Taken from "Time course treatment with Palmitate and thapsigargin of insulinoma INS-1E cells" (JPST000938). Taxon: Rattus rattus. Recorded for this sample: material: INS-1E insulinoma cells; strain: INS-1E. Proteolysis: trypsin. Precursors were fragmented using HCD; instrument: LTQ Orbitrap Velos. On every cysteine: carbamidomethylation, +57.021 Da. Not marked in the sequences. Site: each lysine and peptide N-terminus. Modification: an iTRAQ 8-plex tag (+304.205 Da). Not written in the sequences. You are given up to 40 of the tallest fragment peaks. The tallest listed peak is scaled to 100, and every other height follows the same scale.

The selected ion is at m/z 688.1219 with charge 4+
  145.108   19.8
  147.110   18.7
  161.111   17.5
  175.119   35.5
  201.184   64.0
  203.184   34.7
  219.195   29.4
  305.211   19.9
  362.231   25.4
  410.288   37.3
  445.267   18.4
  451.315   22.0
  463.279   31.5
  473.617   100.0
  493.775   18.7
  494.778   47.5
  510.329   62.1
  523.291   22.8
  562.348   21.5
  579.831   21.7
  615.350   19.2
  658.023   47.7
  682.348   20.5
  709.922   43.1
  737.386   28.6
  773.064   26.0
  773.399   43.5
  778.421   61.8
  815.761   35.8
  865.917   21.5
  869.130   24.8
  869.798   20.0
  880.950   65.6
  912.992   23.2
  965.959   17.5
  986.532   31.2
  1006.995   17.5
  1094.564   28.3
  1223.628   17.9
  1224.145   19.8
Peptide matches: {"GTVTDFSGFDGRADAEVLRK": "very likely"}
Mods: only the fixed ones
Precursor error: -2.6 ppm
Share of listed intensity explained: 48%
Cleavages seen: 9 of 19
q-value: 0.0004
Measured neutral mass: 2748.458 Da
Labelled peaks:
ion	m/z
y10+++	473.617
y6++	510.329
b5	778.421
y15+++	658.023
y10++	709.922
y4++	410.288
b2	463.279
y15++	986.532
y17++	1094.564
b1	362.231
y14++	912.992
y1	451.315
b14++	865.917
b3	562.348
cleaved tag	305.211
b2-H2O	445.267
b16++	965.959